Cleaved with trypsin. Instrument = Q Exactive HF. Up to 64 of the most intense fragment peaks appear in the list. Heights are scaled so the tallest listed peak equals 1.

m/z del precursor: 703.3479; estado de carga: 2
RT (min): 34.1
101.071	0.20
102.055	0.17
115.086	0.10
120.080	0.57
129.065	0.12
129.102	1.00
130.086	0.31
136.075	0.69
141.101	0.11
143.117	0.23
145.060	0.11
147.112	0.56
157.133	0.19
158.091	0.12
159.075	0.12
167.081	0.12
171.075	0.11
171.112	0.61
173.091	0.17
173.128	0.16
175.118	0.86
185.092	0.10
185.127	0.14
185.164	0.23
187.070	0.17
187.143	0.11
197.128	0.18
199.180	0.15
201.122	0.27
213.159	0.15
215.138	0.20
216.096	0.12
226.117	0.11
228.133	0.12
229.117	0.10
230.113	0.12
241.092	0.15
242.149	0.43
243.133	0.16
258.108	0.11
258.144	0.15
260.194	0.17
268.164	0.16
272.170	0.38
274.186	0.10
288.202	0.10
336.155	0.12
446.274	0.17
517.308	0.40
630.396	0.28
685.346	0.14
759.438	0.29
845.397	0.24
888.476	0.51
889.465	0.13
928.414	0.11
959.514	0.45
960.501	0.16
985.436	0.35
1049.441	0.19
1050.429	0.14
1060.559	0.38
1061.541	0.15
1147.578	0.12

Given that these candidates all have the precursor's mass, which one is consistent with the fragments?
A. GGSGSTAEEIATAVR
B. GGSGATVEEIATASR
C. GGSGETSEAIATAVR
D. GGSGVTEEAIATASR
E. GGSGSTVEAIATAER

GGSGSTAEEIATAVR, choice A. For the b and y ions, the match counts are 10 for A, 2 for B, 6 for C, 2 for D and 4 for E.

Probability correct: 99%
Assigned peaks:
102.055  immonium E
158.091  y1-NH3
175.118  y1
241.092  b4-H2O
274.186  y2
446.274  y4
517.308  y5
630.396  y6
759.438  y7
888.476  y8
959.514  y9
1060.559  y10
1147.578  y11